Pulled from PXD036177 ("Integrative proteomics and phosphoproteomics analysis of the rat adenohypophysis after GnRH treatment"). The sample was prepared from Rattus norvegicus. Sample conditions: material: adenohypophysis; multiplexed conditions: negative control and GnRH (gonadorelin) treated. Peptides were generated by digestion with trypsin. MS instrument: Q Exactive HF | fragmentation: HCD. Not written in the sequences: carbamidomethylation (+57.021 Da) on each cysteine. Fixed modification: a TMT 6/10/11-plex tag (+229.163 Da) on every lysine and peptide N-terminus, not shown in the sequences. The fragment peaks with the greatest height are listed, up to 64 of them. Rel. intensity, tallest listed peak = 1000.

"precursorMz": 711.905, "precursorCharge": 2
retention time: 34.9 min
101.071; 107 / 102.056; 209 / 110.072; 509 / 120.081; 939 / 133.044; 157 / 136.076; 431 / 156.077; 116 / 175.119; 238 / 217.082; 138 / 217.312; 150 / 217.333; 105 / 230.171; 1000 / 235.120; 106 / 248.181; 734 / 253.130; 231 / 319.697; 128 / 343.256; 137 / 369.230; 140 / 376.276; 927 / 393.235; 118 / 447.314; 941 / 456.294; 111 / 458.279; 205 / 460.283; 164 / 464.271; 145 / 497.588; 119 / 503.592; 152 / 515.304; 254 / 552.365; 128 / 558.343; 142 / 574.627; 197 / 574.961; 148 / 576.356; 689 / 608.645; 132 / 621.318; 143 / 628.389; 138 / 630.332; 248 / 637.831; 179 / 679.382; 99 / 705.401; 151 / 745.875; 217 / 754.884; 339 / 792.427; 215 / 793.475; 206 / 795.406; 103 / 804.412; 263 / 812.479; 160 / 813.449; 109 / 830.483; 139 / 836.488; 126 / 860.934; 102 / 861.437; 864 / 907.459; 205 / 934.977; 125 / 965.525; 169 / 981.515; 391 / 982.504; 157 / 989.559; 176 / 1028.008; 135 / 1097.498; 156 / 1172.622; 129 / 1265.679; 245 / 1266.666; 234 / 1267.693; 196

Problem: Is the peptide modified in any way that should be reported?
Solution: No modifications to list.

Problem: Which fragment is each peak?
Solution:
| m/z | ion |
|---|---|
| 376.276 | y1+ |
| 793.475 | y5+ |
| 965.525 | y7+ |
| 343.256 | b1+ |
| 458.279 | b2+ |
| 515.304 | b3+ |
| 630.332 | b4+ |
| 705.401 | y4-NH3+ |
| 101.071 | imm. Q |
| 120.081 | imm. F |
| 230.171 | cleaved tag |

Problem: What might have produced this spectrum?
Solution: {"LDGDAAFQK": "highly likely, 95%"}
Probably co-isolated: GEVITTYCPANNEPIAR, 3+, precursor 712.03. Ions: y1+ 175.119, y4+ 456.294, b4+ 628.389, b6+ 830.483, y9+ 981.515